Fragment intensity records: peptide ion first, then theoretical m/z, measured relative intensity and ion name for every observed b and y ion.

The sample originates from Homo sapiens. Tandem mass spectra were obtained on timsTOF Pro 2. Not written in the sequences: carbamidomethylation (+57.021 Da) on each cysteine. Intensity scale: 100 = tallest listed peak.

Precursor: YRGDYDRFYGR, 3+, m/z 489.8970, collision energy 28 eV
<peaks>
198.1055 [8] y3²⁺
232.1404 [17] y2
320.1717 [22] b2
349.6903 [68] y5²⁺
377.1932 [24] b3
395.2037 [32] y3
407.2037 [7] y6²⁺
463.7094 [43] b7²⁺
488.7354 [38] y7²⁺
492.2201 [46] b4
542.2722 [43] y4
546.2489 [39] y8²⁺
574.7596 [100] y9²⁺
647.2860 [7] b10²⁺
655.2834 [29] b5
770.3104 [58] b6
</peaks>

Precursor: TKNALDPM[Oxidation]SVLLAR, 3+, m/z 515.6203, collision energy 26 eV
<peaks>
246.1561 [53] y2
359.2401 [60] y3
370.7005 [100] b7²⁺
451.7600 [48] y8²⁺
472.3242 [42] y4
571.3926 [24] y5
643.3409 [11] b6
658.4246 [26] y6
805.4600 [42] y7
887.4291 [49] b8
</peaks>

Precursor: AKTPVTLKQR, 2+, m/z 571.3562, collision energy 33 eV
<peaks>
200.1394 [22] b2
301.1870 [20] b3
303.1775 [15] y2
431.2725 [34] y3
544.3566 [30] y4
645.4042 [46] y5
744.4727 [27] y6
841.5254 [100] y7
942.5731 [32] y8
</peaks>

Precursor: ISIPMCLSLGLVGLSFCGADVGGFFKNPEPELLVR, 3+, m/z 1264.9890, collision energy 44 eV
<peaks>
702.3314 [38] b6
973.0125 [36] y18²⁺
1015.5315 [62] b9
1170.0781 [73] y21²⁺
1226.6201 [100] y22²⁺
1255.1309 [48] y23²⁺
1304.6650 [89] y24²⁺
1389.7178 [20] y26²⁺
1446.2599 [16] y27²⁺
1454.8109 [16] b14
1489.7759 [70] y28²⁺
1546.3179 [17] y29²⁺
</peaks>

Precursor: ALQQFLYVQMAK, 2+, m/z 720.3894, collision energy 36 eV
<peaks>
313.1870 [73] b3
477.2490 [25] y4
576.3174 [100] y5
739.3807 [23] y6
852.4648 [27] y7
999.5332 [32] y8
</peaks>

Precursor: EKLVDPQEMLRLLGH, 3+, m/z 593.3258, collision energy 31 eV
<peaks>
258.1448 [15] b2
371.2289 [53] b3
439.2664 [51] y4
470.2973 [32] b4
548.8002 [100] y9²⁺
585.3243 [39] b5
595.3674 [71] y5
597.3266 [94] y10²⁺
654.8401 [69] y11²⁺
708.4515 [65] y6
760.9163 [54] y13²⁺
839.4920 [35] y7
968.5346 [15] y8
1096.5931 [49] y9
1193.6460 [56] y10
</peaks>

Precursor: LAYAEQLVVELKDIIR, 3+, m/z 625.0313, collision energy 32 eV
<peaks>
288.2030 [59] y2
493.3057 [12] y8²⁺
542.8398 [100] y9²⁺
548.2715 [27] b5
599.3819 [66] y10²⁺
644.4090 [15] y5
663.4112 [31] y11²⁺
727.9325 [54] y12²⁺
844.9827 [27] y14²⁺
886.5356 [12] y7
985.6041 [77] y8
1084.6725 [27] y9
1197.7566 [27] y10
1325.8151 [12] y11
1454.8577 [15] y12
</peaks>

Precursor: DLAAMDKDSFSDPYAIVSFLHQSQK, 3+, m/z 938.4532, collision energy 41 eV
<peaks>
229.1183 [24] b2
300.1554 [14] b3
362.2034 [51] y3
371.1925 [48] b4
474.2106 [43] b9²⁺
487.7563 [66] y8²⁺
490.2620 [24] y4
502.2330 [63] b5
537.2905 [50] y9²⁺
593.8326 [98] y10²⁺
627.3209 [49] y5
629.3511 [71] y11²⁺
648.7743 [28] b12²⁺
697.3007 [44] b13²⁺
710.8828 [44] y12²⁺
740.4050 [12] y6
745.3549 [53] b7
759.4092 [27] y13²⁺
778.8323 [48] b14²⁺
814.3509 [64] b15²⁺
816.9227 [34] y14²⁺
870.8929 [44] b16²⁺
887.4734 [62] y7
920.4271 [29] b17²⁺
974.5054 [57] y8
1037.4773 [26] b19²⁺
1073.5739 [100] y9
1094.4823 [15] b10
1099.0498 [34] y19²⁺
1156.5634 [91] y20²⁺
1162.5488 [64] b21²⁺
1181.5143 [23] b11
1186.6578 [29] y10
1226.5781 [26] b22²⁺
1257.6022 [33] y22²⁺
1257.6949 [14] y11
1296.5413 [42] b12
1334.1234 [30] b24²⁺
</peaks>

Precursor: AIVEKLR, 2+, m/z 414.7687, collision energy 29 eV
<peaks>
284.1969 [6] b3
288.2030 [5] y2
416.2980 [29] y3
545.3406 [61] y4
644.4090 [100] y5
757.4930 [1] y6
</peaks>

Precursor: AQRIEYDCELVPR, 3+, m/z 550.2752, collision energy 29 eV
<peaks>
272.1717 [48] y2
356.2041 [44] b3
371.2401 [96] y3
469.2881 [41] b4
484.3242 [78] y4
598.3307 [100] b5
613.3668 [73] y5
761.3940 [38] b6
773.3975 [26] y6
876.4210 [44] b7
888.4244 [12] y7
1036.4517 [46] b8
1165.4943 [14] b9
</peaks>

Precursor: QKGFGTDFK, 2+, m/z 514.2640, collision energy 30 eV
<peaks>
294.1812 [48] y2
461.2507 [20] b4
510.2558 [22] y4
567.2773 [72] y5
714.3457 [76] y6
771.3672 [100] y7
899.4622 [88] y8
</peaks>